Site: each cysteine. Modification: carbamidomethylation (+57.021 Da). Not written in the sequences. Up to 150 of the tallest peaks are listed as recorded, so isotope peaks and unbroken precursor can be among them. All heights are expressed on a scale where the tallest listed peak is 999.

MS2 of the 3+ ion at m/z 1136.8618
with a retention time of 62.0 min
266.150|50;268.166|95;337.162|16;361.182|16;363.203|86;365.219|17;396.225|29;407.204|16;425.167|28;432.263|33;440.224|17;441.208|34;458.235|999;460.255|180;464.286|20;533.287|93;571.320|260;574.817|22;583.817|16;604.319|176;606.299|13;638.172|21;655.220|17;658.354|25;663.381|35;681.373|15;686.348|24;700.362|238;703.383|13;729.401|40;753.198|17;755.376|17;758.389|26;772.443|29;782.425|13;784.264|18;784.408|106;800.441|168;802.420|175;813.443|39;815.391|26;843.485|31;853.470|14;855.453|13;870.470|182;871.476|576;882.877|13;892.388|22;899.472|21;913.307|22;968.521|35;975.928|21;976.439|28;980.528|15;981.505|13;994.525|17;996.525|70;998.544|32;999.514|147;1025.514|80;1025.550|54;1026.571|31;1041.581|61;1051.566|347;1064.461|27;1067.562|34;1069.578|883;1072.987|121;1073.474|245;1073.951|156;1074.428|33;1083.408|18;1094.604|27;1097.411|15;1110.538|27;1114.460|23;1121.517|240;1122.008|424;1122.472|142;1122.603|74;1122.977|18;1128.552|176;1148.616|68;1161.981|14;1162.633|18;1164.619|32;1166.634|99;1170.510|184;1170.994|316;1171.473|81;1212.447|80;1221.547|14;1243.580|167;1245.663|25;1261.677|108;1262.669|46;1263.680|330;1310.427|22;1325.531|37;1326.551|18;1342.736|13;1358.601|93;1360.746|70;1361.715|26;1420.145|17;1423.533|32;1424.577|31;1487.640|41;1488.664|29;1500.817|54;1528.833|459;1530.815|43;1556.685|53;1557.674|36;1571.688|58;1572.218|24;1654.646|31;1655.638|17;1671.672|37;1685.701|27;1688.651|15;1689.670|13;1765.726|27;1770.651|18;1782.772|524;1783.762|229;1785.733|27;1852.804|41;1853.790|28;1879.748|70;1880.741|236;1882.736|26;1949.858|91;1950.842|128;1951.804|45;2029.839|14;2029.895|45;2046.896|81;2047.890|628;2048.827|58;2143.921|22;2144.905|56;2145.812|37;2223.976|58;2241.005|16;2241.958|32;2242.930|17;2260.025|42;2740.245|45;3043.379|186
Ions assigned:
- 266.150: int PPA
- 268.166: b3
- 337.162: int AQH
- 361.182: y3
- 363.203: int PPPA
- 365.219: b4
- 396.225: int PVAQ
- 407.204: int HAPT
- 440.224: y4-H2O
- 441.208: y4-NH3
- 458.235: y4
- 460.255: int PPPPA
- 464.286: b5
- 571.320: y5
- 574.817: b12-H2O^2+
- 583.817: b12^2+
- 604.319: int PVAQHA
- 638.172: int PES[Phospho]ED
- 663.381: b7
- 700.362: y6
- 729.401: b15^2+
- 753.198: int PES[Phospho]EDD
- 772.443: a8
- 782.425: b8-H2O
- 800.441: b8
- 813.443: y7
- 843.485: a9
- 853.470: b9-H2O
- 870.470: y8
- 871.476: b9
- 968.521: b10
- 975.928: y18-H3PO4^2+
- 981.505: y9-H2O
- 999.514: y9
- 1041.581: a11
- 1051.566: b11-H2O
- 1069.578: b11
- 1072.987: y20-H3PO4^2+
- 1110.538: y10-H2O
- 1121.517: y21-H3PO4^2+
- 1128.552: y10
- 1148.616: b12-H2O
- 1161.981: y21-NH3^2+
- 1166.634: b12
- 1170.510: y21^2+
- 1243.580: y11
- 1245.663: b13-H2O
- 1263.680: b13
- 1342.736: b14-H2O
- 1358.601: y12
- 1360.746: b14
- 1487.640: y13
- 1528.833: b16
- 1556.685: y14-H3PO4
- 1654.646: y14
- 1655.638: y14 isotope
- 1685.701: y15-H3PO4
- 1782.772: y16-H3PO4
- 1783.762: y16-H3PO4 isotope
- 1880.741: y16
- 1950.842: y18-H3PO4
- 1951.804: y17
- 2047.890: y19-H3PO4
- 2048.827: y18
- 2242.930: y20
- 2740.245: b27-H3PO4
- 3043.379: y29-H3PO4
Call: APVPVAQHAPTPPPPAPES[Phospho]EDDEEGIEIPEGR
Match probability: 99%
Elemental formula: C145H223N38O55P
Theoretical neutral mass: 3407.5559 Da
Intensity explained: 69%
Bond coverage: 25 of 31
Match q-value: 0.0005

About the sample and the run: Sample from Sordaria macrospora. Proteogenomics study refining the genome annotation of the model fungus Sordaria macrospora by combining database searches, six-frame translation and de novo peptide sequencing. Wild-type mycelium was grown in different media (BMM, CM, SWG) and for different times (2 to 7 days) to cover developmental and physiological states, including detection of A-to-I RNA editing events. Experimental condition: strain: R19027 (wild type); genotype: wild type; genome: PRJNA391581; material: mycelium; time: 7 days; medium: BMM liquid medium; method: trypsin digestion, pH 8. Proteins were proteolysed with trypsin.